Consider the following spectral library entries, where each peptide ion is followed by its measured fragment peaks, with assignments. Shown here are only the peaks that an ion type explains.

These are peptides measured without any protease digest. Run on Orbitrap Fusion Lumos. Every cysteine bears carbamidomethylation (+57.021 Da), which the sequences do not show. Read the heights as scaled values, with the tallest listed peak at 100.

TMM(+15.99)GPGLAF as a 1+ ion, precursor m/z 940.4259
[
(120.080, 12) [imm(F)],
(219.112, 9) [y2-H2O],
(339.201, 12) [int(PGLA)],
(504.280, 84) [y5],
(561.301, 100) [y6],
(573.214, 20) [b6-H2O],
(591.224, 15) [b6],
(644.340, 39) [y7-CH4SO],
(676.313, 37) [a7],
(686.298, 74) [b7-H2O],
(704.308, 95) [b7],
(708.336, 64) [y7],
(711.347, 40) [b8-CH4SO],
(747.354, 11) [a8],
(757.335, 55) [b8-H2O],
(775.345, 72) [b8],
(876.428, 35) [p-CH4SO]
]
Certainty: 0.90
Other possibilities: TM(+15.99)MGPGLAF, probability 0.10

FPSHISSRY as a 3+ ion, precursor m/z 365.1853
[
(110.071, 23) [imm(H)],
(120.080, 100) [imm(F)],
(136.075, 2) [imm(Y)],
(157.097, 4) [int(PS-CO)],
(185.092, 2) [int(PS)],
(197.103, 4) [int(SH-CO)],
(207.087, 3) [int(SH-H2O)],
(223.155, 8) [int(HI-CO)],
(225.098, 16) [int(SH)],
(251.149, 4) [int(HI)],
(304.139, 7) [int(PSH-H2O)],
(314.145, 2) [b3-H2O],
(321.154, 3) [y2-NH3],
(322.150, 6) [int(PSH)],
(331.171, 2) [int(SSR)],
(338.181, 5) [y2],
(408.186, 1) [y3-NH3],
(444.254, 2) [int(ISSR)],
(494.234, 2) [y4-H2O],
(512.245, 58) [y4],
(607.319, 2) [y5-H2O],
(608.304, 1) [y5-NH3],
(625.328, 61) [y5],
(744.377, 1) [y6-H2O],
(745.364, 1) [y6-NH3],
(762.387, 46) [y6],
(831.409, 6) [y7-H2O],
(849.419, 48) [y7],
(946.471, 9) [y8]
]
Certainty: 0.99

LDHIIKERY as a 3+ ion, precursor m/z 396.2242
[
(110.071, 17) [imm(H)],
(136.075, 5) [imm(Y)],
(201.123, 3) [a2],
(223.155, 18) [int(HI-CO)],
(225.098, 14) [int(DH-CO)],
(229.118, 2) [b2],
(251.149, 9) [int(HI)],
(253.092, 73) [int(DH)],
(286.150, 2) [int(ER)],
(321.154, 2) [y2-NH3],
(338.181, 12) [y2],
(348.165, 9) [b3-H2O],
(364.233, 1) [int(HII)],
(366.176, 46) [b3],
(414.243, 1) [int(KER)],
(449.213, 2) [y3-H2O],
(451.265, 5) [a4],
(461.250, 3) [b4-H2O],
(467.223, 28) [y3],
(479.259, 5) [b4],
(527.327, 2) [int(IKER)],
(578.292, 10) [y4-NH3],
(595.318, 51) [y4],
(691.375, 8) [y5-NH3],
(708.402, 100) [y5],
(804.460, 6) [y6-NH3],
(821.486, 85) [y6],
(831.467, 2) [b7-H2O],
(958.543, 38) [y7],
(1055.556, 13) [y8-H2O],
(1073.570, 43) [y8],
(1186.651, 2) [p]
]
Certainty: 0.99